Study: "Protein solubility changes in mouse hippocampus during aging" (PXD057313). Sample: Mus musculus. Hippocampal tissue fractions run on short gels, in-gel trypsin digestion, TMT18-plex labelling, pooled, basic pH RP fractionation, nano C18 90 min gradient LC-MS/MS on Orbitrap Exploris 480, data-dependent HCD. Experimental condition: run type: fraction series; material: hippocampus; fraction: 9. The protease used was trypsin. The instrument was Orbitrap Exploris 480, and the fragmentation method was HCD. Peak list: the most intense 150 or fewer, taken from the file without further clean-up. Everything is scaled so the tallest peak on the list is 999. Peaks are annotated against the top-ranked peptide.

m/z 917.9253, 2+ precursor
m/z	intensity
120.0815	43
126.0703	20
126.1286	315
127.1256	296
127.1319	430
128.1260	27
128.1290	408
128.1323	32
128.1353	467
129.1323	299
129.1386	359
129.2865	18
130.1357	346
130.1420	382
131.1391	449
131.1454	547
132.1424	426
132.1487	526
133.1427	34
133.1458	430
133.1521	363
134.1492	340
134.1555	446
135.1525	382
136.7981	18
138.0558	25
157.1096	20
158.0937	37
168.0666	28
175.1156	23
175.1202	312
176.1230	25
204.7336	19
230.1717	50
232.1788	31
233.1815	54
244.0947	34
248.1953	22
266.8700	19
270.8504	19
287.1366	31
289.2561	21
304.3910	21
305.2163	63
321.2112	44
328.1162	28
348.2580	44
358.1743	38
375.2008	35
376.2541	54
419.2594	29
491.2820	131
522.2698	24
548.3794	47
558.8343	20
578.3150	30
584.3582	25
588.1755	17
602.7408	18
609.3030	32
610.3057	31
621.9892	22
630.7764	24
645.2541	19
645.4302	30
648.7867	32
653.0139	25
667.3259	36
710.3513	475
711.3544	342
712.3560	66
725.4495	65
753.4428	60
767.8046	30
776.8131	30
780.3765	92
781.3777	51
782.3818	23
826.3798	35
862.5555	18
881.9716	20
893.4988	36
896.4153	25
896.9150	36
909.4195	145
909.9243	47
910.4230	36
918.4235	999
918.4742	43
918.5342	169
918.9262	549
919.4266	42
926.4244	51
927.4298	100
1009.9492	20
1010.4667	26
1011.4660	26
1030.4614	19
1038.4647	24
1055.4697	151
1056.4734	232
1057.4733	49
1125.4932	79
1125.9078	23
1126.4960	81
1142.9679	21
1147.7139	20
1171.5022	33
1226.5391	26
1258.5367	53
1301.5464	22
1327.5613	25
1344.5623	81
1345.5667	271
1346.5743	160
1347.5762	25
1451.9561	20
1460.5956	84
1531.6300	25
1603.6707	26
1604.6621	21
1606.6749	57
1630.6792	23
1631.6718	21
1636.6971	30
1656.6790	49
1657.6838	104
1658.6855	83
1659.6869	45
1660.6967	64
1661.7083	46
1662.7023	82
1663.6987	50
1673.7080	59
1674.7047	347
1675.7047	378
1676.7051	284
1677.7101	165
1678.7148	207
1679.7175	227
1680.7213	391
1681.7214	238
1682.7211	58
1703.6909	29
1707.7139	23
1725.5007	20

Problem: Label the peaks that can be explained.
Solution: F immonium = 120.0815, reporter = 126.1286, reporter = 127.1256, reporter = 127.1319, reporter = 128.1260, reporter = 128.1290, reporter = 128.1323, reporter = 128.1353, reporter = 129.1323, reporter = 129.1386, reporter = 130.1357, reporter = 130.1420, reporter = 131.1391, reporter = 131.1454, reporter = 132.1424, reporter = 132.1487, reporter = 133.1427, reporter = 133.1458, reporter = 133.1521, reporter = 134.1492, reporter = 134.1555, reporter = 135.1525, y1-H2O = 157.1096, y1-NH3 = 158.0937, y1 = 175.1202, y1+i = 176.1230, y2-NH3 = 287.1366, intact tag = 305.2163, a1 = 348.2580, y3-NH3 = 358.1743, y3 = 375.2008, b1 = 376.2541, b2 = 491.2820, y4 = 522.2698, b3 = 578.3150, y5 = 609.3030, y6 = 710.3513, y6+i = 711.3544, y6+2i = 712.3560, b5 = 780.3765, b5+i = 781.3777, b5+2i = 782.3818, b6 = 909.4195, b6+i = 910.4230, y8 = 926.4244, b7 = 1010.4667, b7+i = 1011.4660, y9 = 1055.4697, b8 = 1125.4932, b8+i = 1126.4960, b9 = 1226.5391, y12 = 1344.5623

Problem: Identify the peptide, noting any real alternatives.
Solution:
#1 (+304.21)-ADSSDETDTSFAER (very strong)

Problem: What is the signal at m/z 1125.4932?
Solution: The peak at m/z 1125.4932 is assigned to b8, which represents the first 8 residues (ADSSDETD), charge 1+.